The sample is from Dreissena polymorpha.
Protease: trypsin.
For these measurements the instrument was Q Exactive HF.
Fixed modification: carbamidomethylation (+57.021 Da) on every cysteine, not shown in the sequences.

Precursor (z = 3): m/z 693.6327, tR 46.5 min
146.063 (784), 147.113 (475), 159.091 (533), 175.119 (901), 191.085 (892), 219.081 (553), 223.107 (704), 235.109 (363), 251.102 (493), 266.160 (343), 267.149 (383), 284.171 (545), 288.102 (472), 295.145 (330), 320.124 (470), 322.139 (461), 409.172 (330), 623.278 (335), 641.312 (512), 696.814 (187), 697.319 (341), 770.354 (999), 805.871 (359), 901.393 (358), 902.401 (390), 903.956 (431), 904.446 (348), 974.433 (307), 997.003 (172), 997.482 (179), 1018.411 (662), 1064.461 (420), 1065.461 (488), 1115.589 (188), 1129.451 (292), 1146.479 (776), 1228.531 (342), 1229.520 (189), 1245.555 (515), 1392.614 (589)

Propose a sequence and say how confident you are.
MSSYAFFVQCCREEHK (prob. 99%)

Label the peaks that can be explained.
147.11 = y1 | 284.17 = y2 | 1018.41 = y7 | 1146.48 = y8 | 1245.56 = y9 | 623.28 = y9²⁺ | 1392.61 = y10 | 696.81 = y10²⁺ | 770.35 = y11²⁺ | 805.87 = y12²⁺ | 974.43 = y15²⁺ | 219.08 = b2 | 266.16 = y2-H2O | 267.15 = y2-NH3 | 1129.45 = y8-NH3 | 1228.53 = y9-NH3 | 288.10 = b3-H2O | 191.09 = a2 | 223.11 = internal SY-CO | 235.11 = internal YA | 251.10 = internal SY | 295.15 = internal FF | 322.14 = internal SYA | 409.17 = internal SSYA

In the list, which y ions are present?
y1, y2, y7, y8, y9, y10, y11, y12 and y15.

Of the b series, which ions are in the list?
b2.

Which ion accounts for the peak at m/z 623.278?
m/z 623.278 is labelled y9²⁺, which refers to the last 9 residues (VQCCREEHK), charge 2+.

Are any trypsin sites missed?
Missed sites: 1, after R12.